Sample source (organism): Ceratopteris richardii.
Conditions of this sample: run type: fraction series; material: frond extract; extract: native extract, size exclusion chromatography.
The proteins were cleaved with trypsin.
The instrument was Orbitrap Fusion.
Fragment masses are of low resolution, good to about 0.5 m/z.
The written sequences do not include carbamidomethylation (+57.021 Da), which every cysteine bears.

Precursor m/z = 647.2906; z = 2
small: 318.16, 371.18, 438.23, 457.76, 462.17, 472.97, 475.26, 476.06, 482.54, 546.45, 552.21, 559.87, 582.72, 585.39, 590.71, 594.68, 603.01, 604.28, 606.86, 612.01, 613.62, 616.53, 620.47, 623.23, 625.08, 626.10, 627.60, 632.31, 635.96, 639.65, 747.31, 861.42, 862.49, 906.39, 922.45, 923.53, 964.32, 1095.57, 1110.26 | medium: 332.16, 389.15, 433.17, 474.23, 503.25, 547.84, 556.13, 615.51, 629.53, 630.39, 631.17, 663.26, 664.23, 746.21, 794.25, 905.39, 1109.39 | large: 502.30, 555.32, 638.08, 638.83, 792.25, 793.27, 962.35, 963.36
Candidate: ALM(ox)GIEDDGSNR
Posterior probability: 0.99
Also possible: none
PTMs: oxidation on M3; Chemical formula: C50H84N16O22S; Precursor mass error: -0.0 ppm; Matched intensity: 65%; Backbone bonds with an ion: 7 of 11; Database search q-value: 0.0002; Residues the ladder does not order: A1-L2, G9-R12
Peaks accounted for: y7 (792.25); y10(2+) (555.32); y9 (962.35); y7 iso1 (793.27); precursor-18(2+) (638.08); b5 (502.30); y9 iso1 (963.36); y6 (663.26); a5 (474.23); b6 (631.17); y8 (905.39); y4 (433.17); b3 (332.16); y10 (1109.39); b4 (389.15); y6 iso1 (664.23); b5 iso1 (503.25); b7 (746.21); b6 iso1 (632.31); b8 (861.42); y8 iso1 (906.39); y10 iso1 (1110.26); b7 iso1 (747.31); b4-18 (371.18); b8 iso1 (862.49)